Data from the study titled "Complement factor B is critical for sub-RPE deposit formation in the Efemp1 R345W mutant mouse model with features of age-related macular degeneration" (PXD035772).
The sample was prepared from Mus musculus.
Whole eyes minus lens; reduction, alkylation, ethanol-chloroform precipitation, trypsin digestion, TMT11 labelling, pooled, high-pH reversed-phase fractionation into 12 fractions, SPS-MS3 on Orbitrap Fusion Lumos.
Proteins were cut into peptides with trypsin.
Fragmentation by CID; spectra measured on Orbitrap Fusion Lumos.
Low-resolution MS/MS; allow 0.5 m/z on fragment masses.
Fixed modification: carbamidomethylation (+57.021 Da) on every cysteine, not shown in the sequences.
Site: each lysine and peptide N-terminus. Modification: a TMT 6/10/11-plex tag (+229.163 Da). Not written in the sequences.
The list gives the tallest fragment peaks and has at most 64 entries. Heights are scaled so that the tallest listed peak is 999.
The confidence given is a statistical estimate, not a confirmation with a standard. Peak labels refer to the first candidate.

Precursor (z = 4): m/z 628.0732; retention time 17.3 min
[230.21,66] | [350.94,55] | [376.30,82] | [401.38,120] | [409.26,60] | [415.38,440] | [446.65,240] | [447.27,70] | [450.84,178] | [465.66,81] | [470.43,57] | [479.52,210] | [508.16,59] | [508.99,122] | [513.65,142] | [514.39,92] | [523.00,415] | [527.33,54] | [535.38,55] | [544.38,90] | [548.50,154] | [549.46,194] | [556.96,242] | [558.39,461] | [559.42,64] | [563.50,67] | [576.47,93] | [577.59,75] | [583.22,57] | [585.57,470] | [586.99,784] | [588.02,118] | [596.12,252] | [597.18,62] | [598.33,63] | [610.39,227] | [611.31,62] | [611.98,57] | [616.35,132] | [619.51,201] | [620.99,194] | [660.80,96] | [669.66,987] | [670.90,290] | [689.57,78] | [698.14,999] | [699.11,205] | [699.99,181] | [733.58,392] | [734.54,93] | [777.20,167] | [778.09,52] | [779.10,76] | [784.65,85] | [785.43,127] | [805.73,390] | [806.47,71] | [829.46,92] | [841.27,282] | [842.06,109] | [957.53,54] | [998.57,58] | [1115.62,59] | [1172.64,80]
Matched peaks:
y11(2+)	556.96
y12(2+)	585.57
y13(2+)	620.99
y14(2+)	669.66
y14(3+)	446.65
y15(2+)	698.14
y15(3+)	465.66
y16(2+)	733.58
y17(2+)	777.20
y18(2+)	805.73
y19(2+)	841.27
b5(2+)	350.94
b6	829.46
b7(2+)	450.84
b8	957.53
b8(2+)	479.52
b9(2+)	523.00
b10	1115.62
b10(2+)	558.39
b11	1172.64
b11(2+)	586.99
y10-NH3	998.57
y13-H2O(2+)	611.98
a2 or b6(2+)	415.38
y6 or y12-H2O(2+)	576.47
Candidates, best first:
* RGSP[Oxidation]GEAGSAGPAGPP[Oxidation]GLRGSP[Oxidation]GSR (prob. 0.75)